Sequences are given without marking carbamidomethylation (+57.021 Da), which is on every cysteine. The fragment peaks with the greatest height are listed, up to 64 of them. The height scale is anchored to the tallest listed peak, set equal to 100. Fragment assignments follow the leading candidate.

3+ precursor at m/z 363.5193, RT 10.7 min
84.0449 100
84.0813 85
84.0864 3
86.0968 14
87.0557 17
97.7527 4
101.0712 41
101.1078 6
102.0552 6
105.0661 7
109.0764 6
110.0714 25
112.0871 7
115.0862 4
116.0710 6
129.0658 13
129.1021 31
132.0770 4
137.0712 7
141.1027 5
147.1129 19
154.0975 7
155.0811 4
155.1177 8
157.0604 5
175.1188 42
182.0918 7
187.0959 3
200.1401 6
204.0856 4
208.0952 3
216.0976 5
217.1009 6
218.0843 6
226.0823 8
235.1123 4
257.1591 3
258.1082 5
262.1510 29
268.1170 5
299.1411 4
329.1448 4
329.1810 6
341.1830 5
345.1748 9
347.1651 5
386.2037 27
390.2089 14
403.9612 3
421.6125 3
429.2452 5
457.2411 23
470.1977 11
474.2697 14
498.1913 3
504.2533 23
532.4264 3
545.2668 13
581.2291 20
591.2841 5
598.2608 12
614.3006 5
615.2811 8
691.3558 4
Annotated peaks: 175.1188 y1 | 262.1510 y2 | 390.2089 y3 | 504.2533 y4 | 200.1401 b2 | 329.1810 b3 | 386.2037 b4 | 457.2411 b5 | 187.0959 y3-NH3²⁺ | 614.3006 y5-H2O | 615.2811 y5-NH3 | 101.1078 a1 | 429.2452 a5 | 258.1082 internal AEG | 329.1448 internal AEGA | 84.0449 imm. E-H2O | 84.0813 imm. K-NH3 | 87.0557 imm. N | 101.0712 imm. Q | 102.0552 imm. E | 112.0871 imm. R-NH3
Suggested sequence: KAEGAQNQSR, high, 99%
Chemical formula: C42H73N17O17; Calculated mass: 1087.5370 Da; Error: -0.9 ppm; Intensity explained: 58%; Bond coverage: 8 of 9; From protein: Ribosome-binding protein 1 (RRBP1, Q28298); Residues: 201-210; Protein's organism: Canis lupus

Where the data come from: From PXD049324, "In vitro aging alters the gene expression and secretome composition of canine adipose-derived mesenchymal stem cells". Taxon: Canis lupus familiaris. The sample: strain: adipose-derived mesenchymal stem cells; material: secretome (conditioned culture medium); health: healthy donor; medium: serum-free DMEM low glucose, 48 h; extract: TCA/deoxycholate protein precipitation, trypsin digest. The digesting enzyme was trypsin. The mass spectrometer was Q Exactive Plus.